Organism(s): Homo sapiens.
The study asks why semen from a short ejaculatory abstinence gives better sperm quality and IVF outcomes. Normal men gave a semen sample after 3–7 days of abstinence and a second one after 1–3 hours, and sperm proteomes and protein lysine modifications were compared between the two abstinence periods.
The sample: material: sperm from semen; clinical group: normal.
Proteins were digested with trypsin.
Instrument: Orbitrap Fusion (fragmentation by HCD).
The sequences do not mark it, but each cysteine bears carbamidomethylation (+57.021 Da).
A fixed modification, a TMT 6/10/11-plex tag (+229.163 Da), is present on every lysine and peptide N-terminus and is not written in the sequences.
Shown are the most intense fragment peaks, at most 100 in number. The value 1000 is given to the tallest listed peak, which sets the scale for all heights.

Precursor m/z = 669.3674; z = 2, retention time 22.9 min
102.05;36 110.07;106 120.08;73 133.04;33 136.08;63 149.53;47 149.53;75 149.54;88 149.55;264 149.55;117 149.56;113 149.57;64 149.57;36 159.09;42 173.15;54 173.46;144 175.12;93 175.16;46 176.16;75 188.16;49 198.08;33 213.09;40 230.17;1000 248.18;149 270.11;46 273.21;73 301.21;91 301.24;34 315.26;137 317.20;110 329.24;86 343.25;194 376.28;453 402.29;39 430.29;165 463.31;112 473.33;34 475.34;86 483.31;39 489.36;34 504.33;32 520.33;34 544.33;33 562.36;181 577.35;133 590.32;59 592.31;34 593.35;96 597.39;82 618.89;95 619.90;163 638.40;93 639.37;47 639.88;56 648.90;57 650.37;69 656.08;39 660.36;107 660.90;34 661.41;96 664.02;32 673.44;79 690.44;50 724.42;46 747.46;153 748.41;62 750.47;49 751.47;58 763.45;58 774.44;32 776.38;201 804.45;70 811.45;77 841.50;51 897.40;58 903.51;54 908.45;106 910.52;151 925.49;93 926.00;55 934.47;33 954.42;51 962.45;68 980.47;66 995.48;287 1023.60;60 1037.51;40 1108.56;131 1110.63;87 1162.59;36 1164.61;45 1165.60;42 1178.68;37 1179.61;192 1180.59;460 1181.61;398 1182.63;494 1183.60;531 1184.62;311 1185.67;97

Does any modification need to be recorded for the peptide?
The answer is no.

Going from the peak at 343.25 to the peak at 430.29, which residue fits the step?
Spacing 87.04 -> serine (S), residue mass 87.03.

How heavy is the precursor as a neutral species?
By the relation M = (m/z − 1.00728) × 2, M is 1336.720 Da.

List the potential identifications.
LSCGEWK
P(correct): 0.98

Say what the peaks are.
376.28 -> y1; 562.36 -> y2; 908.45 -> y5; 995.48 -> y6; 343.25 -> b1; 430.29 -> b2; 590.32 -> b3; 776.38 -> b5; 962.45 -> b6; 315.26 -> a1; 402.29 -> a2; 934.47 -> a6; 660.36 -> precursor-H2O++; 102.05 -> E immonium; 133.04 -> C(cam) immonium; 159.09 -> W immonium; 230.17 -> cleaved tag

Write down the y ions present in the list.
y1, y2, y5 and y6.